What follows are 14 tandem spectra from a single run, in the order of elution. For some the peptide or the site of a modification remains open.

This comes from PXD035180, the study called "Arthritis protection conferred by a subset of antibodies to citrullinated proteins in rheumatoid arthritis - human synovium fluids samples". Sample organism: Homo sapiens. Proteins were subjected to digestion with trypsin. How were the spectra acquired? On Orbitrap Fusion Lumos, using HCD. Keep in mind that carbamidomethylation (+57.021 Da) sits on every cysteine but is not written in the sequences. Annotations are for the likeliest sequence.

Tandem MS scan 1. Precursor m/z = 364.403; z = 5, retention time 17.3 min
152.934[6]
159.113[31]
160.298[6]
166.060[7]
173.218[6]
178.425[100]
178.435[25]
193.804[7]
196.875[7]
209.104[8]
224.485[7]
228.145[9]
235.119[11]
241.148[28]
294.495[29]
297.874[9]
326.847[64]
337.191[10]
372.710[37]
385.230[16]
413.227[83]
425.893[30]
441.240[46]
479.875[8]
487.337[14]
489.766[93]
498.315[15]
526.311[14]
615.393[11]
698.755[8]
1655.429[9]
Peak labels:
489.766 y9(2+)
413.227 b4
326.847 y9(3+)
441.240 y8(2+)
372.710 y7(2+)
294.495 y8(3+)
385.230 a4
498.315 a5
526.311 b5
235.119 int PH
337.191 y6(2+)
228.145 b2
209.104 int HA
Putative peptide: ARANLQSVPHASASRPR, probability 0.90
Elemental formula: C75H128N30O23
Taxon: Homo sapiens
Order not shown by the fragments: A1-R2, A3-N4, Q6-V8, S12-R17

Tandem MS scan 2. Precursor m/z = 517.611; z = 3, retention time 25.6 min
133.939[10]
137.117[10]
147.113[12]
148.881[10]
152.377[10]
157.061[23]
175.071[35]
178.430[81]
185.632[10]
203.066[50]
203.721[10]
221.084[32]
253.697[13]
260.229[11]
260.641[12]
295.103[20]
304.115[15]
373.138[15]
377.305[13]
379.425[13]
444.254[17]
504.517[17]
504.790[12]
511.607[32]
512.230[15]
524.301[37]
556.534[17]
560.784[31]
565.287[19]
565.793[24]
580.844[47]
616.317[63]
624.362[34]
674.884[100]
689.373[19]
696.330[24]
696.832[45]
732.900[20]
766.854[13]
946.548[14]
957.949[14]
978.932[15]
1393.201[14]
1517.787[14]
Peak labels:
674.884 y12(2+)
203.066 b2
580.844 y10(2+)
524.301 y9(2+)
175.071 a2
624.362 y11(2+)
511.607 parent-18(3+)
373.138 b4-18
304.115 b3
946.548 y8
147.113 y1
Putative peptide: SDTSLTWNSVKGKK, probability 0.90
Elemental formula: C67H111N19O23
Taxon: Homo sapiens
Order not shown by the fragments: S1-D2, W7-K13

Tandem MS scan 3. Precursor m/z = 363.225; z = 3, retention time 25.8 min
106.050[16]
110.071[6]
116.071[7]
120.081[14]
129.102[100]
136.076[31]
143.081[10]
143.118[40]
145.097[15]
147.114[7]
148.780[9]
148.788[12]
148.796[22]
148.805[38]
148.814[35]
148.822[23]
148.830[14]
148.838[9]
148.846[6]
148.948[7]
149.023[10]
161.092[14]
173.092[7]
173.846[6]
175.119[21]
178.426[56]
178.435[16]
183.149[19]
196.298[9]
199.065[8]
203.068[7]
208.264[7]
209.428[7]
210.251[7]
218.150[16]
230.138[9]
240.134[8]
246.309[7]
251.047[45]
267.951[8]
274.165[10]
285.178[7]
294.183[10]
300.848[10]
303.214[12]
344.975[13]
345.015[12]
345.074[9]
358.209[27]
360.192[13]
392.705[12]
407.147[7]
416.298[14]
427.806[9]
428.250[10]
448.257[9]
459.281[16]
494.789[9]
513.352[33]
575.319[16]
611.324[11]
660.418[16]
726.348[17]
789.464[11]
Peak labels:
143.118 a2
513.352 y4
175.119 y1
459.281 y7(2+)
660.418 y5
575.319 b5
120.081 Imm-F
416.298 y3
303.214 y2
789.464 y6
428.250 b4
Putative peptide: GLKEFPIKR, probability 0.99
Elemental formula: C51H86N14O12
Taxon: Homo sapiens
Order not shown by the fragments: G1-L2

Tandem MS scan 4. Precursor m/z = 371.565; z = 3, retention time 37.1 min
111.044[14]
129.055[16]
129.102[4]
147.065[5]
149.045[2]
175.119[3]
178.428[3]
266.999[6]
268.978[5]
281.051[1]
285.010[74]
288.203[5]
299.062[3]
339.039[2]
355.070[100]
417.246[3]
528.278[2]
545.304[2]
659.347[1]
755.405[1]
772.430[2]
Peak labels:
288.203 y2
417.246 y3
175.119 y1
528.278 y4-17
545.304 y4
772.430 y6
659.347 y5
755.405 y6-17
Putative peptide: IKVLNQELR, probability 0.90
Elemental formula: C49H89N15O14
Taxon: Homo sapiens
Order not shown by the fragments: I1-V3

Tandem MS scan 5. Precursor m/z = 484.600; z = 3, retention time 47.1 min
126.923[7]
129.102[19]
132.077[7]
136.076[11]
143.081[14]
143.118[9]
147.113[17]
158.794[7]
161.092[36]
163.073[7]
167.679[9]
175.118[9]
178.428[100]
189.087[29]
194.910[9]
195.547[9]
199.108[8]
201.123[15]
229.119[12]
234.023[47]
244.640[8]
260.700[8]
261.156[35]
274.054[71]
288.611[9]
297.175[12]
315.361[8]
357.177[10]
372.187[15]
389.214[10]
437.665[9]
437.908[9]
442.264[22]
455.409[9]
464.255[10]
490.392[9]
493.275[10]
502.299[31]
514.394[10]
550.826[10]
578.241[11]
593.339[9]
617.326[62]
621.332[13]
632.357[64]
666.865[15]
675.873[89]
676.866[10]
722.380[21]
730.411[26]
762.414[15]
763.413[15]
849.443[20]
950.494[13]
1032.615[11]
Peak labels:
675.873 y11(2+)
632.357 y10(2+)
617.326 y5
161.092 a2
261.156 y2
502.299 y4
189.087 b2
730.411 y6
722.380 b6
129.102 y1-18
147.113 y1
201.123 int LD-28
372.187 y3-17
666.865 y11-18(2+)
621.332 b5
950.494 b8
229.119 int LD
136.076 Imm-Y
550.826 y9(2+)
357.177 int DIQ
389.214 y3
593.339 a5
Putative peptide: TSYRLTLDIQNK, probability 0.99
Elemental formula: C63H106N18O21
Taxon: Homo sapiens
Order not shown by the fragments: R4-L5

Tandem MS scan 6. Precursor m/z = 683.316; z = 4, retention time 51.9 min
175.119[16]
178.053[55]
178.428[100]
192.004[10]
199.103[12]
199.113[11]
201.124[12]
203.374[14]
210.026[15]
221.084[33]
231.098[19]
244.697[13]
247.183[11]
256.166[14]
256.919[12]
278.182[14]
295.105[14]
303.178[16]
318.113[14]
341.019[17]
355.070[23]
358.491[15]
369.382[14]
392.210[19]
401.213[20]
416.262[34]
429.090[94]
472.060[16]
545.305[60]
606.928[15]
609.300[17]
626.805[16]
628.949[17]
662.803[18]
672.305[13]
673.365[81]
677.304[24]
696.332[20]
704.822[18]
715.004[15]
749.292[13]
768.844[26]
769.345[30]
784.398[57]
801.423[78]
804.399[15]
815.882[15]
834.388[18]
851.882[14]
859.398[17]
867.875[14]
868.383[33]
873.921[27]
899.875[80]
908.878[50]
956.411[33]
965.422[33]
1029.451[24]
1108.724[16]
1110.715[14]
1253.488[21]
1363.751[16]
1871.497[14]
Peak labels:
673.365 y5
899.875 b14-18(2+)
801.423 y6
545.305 y4
784.398 y6-17
908.878 b14(2+)
416.262 y3
965.422 b15(2+)
956.411 b15-18(2+)
769.345 b12-18(2+) 13C
768.844 b12-18(2+)
1029.451 b16(2+)
401.213 y6(2+)
231.098 b2
392.210 y6-18(2+)
303.178 y2
175.119 y1
715.004 y16(3+)
Putative peptide: ETLEDTRDRM[Oxidation]YQM[Oxidation]DIQQELQR, probability 0.90
Elemental formula: C110H180N34O43S2
Taxon: Homo sapiens
Order not shown by the fragments: E1-T2, L3-D5, T6-D14

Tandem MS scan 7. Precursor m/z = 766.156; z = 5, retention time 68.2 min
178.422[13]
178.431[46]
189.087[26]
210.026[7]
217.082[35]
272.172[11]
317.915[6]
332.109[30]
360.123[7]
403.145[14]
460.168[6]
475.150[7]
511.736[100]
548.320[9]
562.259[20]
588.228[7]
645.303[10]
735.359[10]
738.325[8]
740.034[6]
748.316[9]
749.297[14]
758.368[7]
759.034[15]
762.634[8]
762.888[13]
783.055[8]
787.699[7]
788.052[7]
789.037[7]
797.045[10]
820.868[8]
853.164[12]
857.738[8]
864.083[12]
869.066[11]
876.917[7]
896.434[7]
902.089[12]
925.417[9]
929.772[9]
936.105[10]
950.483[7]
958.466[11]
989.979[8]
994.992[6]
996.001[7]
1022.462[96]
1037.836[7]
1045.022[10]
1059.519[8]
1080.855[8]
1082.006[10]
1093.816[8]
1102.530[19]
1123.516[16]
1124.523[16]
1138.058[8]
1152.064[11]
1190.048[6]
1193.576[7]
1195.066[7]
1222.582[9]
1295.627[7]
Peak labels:
511.736 y8(2+)
1022.462 y8
217.082 b2
332.109 b3
189.087 a2
562.259 y9(2+)
1124.523 b21(2+)
1123.516 y9
403.145 b4
902.089 b25(3+)
869.066 b24(3+)
272.172 y2
958.466 y8-64
548.320 y4
1222.582 y10
925.417 y7
1059.519 y9-64
1093.816 b30(3+)
588.228 b7
475.150 int PDM[Oxidation]D
360.123 int PDM[Oxidation]
1190.048 b22(2+)
460.168 b5
Putative peptide: SEDAGGAEGETPHM[Oxidation]LLRPHVFMPEVTPDM[Oxidation]DYLPR, probability 0.80 or SEDAGGAEGETPHMLLRPHVFM[Oxidation]PEVTPDM[Oxidation]DYLPR, probability 0.10
These differ only in where the modification sits.
Taxon: Homo sapiens

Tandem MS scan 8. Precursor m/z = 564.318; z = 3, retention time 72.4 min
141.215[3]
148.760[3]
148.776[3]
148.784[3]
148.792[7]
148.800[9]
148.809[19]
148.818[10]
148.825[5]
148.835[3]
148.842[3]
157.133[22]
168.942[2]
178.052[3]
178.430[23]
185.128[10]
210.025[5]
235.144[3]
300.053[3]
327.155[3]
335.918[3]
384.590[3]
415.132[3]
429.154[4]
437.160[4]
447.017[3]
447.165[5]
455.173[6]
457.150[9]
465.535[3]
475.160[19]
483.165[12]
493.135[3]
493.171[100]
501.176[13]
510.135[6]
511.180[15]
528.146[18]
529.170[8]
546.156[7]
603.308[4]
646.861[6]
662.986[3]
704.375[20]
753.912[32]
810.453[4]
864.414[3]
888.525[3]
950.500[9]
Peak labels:
753.912 y14(2+)
157.133 a2
704.375 y13(2+)
185.128 b2
950.500 y9
646.861 y12(2+)
810.453 y15(2+)
603.308 y6
888.525 b8
Putative peptide: ALVDTLKFVTQAEGAK, probability 0.90
Elemental formula: C76H127N19O24
Taxon: Homo sapiens
Order not shown by the fragments: T5-K7, V9-T10, Q11-K16

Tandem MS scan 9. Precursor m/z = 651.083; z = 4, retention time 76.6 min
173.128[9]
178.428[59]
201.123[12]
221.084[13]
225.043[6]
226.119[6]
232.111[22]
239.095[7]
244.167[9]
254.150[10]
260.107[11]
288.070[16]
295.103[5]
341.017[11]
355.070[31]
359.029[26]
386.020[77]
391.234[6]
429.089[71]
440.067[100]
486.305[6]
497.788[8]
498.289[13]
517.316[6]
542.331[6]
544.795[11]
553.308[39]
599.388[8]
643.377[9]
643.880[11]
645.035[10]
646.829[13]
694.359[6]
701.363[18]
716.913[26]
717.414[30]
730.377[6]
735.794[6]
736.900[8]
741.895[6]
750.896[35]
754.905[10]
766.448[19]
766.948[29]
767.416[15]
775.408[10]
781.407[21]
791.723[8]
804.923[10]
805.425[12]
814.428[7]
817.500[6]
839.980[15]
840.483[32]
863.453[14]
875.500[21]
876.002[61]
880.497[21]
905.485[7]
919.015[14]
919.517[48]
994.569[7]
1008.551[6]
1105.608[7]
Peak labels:
232.111 a2
781.407 y20(3+)
646.829 parent-17(4+)
805.425 y14(2+) 13C
260.107 b2
804.923 y14(2+)
599.388 y5
814.428 y21(3+)
817.500 y7
486.305 y4
Putative peptide: CVEEFKSLTSCLDSKAFLLTPR, probability 0.90
Elemental formula: C114H185N29O36S2
Taxon: Homo sapiens
Order not shown by the fragments: E3-L8, T9-K15, A16-F17, L19-R22

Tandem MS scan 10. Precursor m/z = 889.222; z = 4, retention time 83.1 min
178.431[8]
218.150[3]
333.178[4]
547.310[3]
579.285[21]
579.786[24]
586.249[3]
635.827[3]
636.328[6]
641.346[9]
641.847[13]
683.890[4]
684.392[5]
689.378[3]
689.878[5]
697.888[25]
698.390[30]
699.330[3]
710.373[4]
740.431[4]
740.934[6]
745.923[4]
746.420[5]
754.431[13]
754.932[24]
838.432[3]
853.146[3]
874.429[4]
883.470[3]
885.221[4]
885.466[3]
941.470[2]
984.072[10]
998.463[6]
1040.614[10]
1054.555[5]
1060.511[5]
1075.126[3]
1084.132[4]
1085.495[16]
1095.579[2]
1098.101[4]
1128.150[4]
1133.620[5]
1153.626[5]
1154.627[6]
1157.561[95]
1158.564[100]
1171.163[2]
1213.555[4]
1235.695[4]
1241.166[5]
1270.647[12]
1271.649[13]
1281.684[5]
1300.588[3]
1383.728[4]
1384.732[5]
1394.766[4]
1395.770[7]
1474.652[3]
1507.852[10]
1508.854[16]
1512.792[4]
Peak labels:
1085.495 y9
1040.614 b20(2+)
984.072 b19(2+)
998.463 y8
333.178 y3
1084.132 b21(2+)
710.373 y6
1213.555 y10
547.310 y5
838.432 y7
218.150 y2
1474.652 y13
1075.126 b21-18(2+)
1300.588 y11
1171.163 b23(2+)
Putative peptide: TGISPLALIKGM[Oxidation]TRPLSTLISSSQSCQYTLDAK, probability 0.90
Elemental formula: C153H261N41O51S2
Taxon: Homo sapiens
Order not shown by the fragments: T1-L19, T29-L30, A32-K33
Likely also present: SPSQADINKIVQILPWEQNEQVK [z=3] - b6 586.249, b7 699.330, y7 874.429, b9 941.470, b10 1054.555, y8 1060.511, b11 1153.626, y9 1157.561, y10 1270.647, b12 1281.684, y11 1383.728, b13 1394.766, b14 1507.852

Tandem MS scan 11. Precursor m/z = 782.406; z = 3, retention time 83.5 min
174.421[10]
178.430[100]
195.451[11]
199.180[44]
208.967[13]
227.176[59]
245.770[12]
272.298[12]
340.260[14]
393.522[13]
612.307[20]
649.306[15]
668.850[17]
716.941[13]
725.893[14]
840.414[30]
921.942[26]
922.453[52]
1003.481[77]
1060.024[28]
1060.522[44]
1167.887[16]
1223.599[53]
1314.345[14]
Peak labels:
1003.481 y18(2+)
227.176 b2
1223.599 y12
199.180 a2
1060.522 y19(2+) 13C
840.414 y16(2+)
1060.024 y19(2+)
921.942 y17(2+)
612.307 y12(2+)
668.850 y13(2+)
340.260 b3
Putative peptide: LLIYYDDLLPSGVSDRFSGSK, probability 0.90
Elemental formula: C107H165N25O34
Taxon: Homo sapiens
Order not shown by the fragments: D6-L8, P10-K21

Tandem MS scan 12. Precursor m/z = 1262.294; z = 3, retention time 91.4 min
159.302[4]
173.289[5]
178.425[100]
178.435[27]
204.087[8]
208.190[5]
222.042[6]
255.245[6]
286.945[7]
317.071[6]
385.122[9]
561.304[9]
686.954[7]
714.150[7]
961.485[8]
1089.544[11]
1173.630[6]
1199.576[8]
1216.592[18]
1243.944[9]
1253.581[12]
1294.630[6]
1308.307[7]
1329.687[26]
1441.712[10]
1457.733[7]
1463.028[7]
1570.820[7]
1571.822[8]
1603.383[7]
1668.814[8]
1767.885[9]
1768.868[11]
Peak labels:
1329.687 y11
1216.592 y10
1441.712 b27(2+)
1767.885 b16
561.304 y4
1668.814 b15
1571.822 y13 13C
1199.576 y10-17
1457.733 y12
1570.820 y13
1294.630 b12
Putative peptide: SLGFCDTTNKGLFQVVSGGM[Oxidation]VLQLQQGDQVWVEK, probability 0.90
Elemental formula: C166H262N44O53S2
Taxon: Homo sapiens
Order not shown by the fragments: S1-L12, F13-V15, S17-V21, Q25-G27, D28-V30, W31-K34

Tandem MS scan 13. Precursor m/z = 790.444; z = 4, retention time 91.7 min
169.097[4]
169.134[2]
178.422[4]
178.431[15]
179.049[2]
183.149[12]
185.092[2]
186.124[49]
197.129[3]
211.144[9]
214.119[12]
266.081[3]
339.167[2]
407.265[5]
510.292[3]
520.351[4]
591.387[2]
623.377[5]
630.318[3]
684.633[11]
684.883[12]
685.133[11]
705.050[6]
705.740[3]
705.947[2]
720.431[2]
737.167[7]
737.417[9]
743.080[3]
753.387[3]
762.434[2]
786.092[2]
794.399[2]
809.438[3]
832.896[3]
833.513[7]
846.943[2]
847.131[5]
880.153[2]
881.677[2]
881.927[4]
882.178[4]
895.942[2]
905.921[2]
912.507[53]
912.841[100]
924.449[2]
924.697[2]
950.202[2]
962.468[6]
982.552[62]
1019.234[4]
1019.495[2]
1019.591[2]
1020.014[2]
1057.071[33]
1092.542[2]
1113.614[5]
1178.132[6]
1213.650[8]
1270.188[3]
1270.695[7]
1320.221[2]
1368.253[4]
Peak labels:
912.841 y25(3+) 13C
982.552 y27(3+)
912.507 y25(3+)
186.124 a2
1057.071 y19(2+)
214.119 b2
183.149 int PL-28
211.144 int PL
737.417 y27(4+) 13C
1213.650 y22(2+)
737.167 y27(4+)
1270.695 y23(2+) 13C
705.050 y19(3+)
1178.132 y21(2+)
1113.614 y20(2+)
847.131 y23(3+)
623.377 int PVIAEL
407.265 int VPLP
520.351 int PLPVI
1368.253 y25(2+)
809.438 y22(3+)
753.387 y13(2+)
197.129 int VP
1270.188 y23(2+)
630.318 y11(2+)
510.292 int PVIAE
169.134 int VP-28
591.387 int PLPVIA
950.202 y26(3+)
880.153 y24(3+)
794.399 y7
Putative peptide: NVPLPVIAELPPKVSVFVPPRDGFFGNPR, probability 0.90
Elemental formula: C150H232N38O37
Order not shown by the fragments: N1-V2, P11-V16, F17-V18, P19-D22, G23-R29

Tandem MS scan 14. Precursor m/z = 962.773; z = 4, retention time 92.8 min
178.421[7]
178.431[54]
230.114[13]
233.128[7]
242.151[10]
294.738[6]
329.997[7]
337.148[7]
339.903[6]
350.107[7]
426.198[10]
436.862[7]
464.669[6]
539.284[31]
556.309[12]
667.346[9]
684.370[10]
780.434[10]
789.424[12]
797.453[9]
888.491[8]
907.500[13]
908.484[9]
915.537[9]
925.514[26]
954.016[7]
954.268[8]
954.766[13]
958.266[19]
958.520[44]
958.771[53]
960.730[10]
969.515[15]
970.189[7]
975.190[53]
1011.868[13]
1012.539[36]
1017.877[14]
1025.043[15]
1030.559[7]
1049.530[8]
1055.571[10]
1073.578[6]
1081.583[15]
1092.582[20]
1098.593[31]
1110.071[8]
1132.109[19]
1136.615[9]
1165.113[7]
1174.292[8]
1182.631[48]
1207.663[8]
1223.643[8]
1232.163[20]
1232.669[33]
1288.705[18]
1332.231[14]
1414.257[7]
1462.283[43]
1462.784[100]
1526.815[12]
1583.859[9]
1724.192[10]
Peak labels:
1462.784 y26(2+) 13C
958.771 parent-17(4+) 13C
975.190 y26(3+)
1182.631 y21(2+)
958.520 parent-17(4+)
1462.283 y26(2+)
1232.669 y22(2+) 13C
539.284 b5-17
925.514 b8
1232.163 y22(2+)
958.266 parent-18(4+)
1132.109 y20(2+)
1288.705 y23(2+)
1025.043 y18(2+)
1081.583 y19(2+)
1332.231 y24(2+)
1017.877 y27(3+)
230.114 b2
907.500 b8-18
556.309 b5
426.198 b4-17
1055.571 y28(3+)
780.434 b7-17
684.370 b6
242.151 int LQ
667.346 b6-17
908.484 b8-17
915.537 y8
797.453 b7
888.491 y24(3+)
1223.643 y22-17(2+)
1030.559 y9
Putative peptide: QTVNLQLQPYSLVTTLNSDLKYNALDLTNNGKLR, probability 0.90
Elemental formula: C169H279N47O55
Taxon: Homo sapiens
Order not shown by the fragments: Q1-T2, V3-L5, P9-Y10, N17-L25, L27-R34